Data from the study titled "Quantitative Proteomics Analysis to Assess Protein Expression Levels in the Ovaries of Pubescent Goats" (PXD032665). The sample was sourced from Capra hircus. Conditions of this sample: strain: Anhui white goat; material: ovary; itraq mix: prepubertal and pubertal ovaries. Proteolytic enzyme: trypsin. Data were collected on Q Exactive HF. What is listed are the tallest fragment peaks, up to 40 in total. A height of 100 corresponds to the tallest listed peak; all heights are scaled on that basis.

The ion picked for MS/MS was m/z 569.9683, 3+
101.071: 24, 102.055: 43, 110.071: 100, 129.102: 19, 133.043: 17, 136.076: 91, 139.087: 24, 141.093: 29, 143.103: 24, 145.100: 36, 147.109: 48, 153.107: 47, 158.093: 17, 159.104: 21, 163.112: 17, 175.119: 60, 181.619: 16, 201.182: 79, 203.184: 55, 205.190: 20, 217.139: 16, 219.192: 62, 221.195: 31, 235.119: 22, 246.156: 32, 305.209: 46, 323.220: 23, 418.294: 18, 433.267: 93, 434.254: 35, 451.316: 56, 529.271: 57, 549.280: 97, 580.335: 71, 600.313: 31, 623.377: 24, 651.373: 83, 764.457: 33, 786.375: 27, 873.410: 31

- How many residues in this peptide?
  Number of residues: 14.

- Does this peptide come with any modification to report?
  Yep: an iTRAQ 8-plex tag on the N-terminus.

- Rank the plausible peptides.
  [iTRAQ8plex]-QFALASGEAPGEAR (99%)

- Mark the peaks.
  175.119: y1+; 246.156: y2+; 529.271: y5+; 600.313: y6+; 786.375: y8+; 873.410: y9+; 433.267: b1+; 580.335: b2+; 651.373: b3+; 764.457: b4+; 158.093: y1-NH3+; 623.377: a3+; 101.071: immonium Q; 102.055: immonium E; 305.209: tag ion

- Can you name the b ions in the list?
  b1, b2, b3 and b4.

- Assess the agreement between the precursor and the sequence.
  theoretical_mz=569.9704; error=-3.7 ppm.

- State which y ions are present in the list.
  y1, y2, y5, y6, y8 and y9.

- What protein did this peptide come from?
  tRNA synthetases class I catalytic domain-containing protein (A0A8C2NWR4), residues 574 to 587; it is shared, with other genes numbering 1.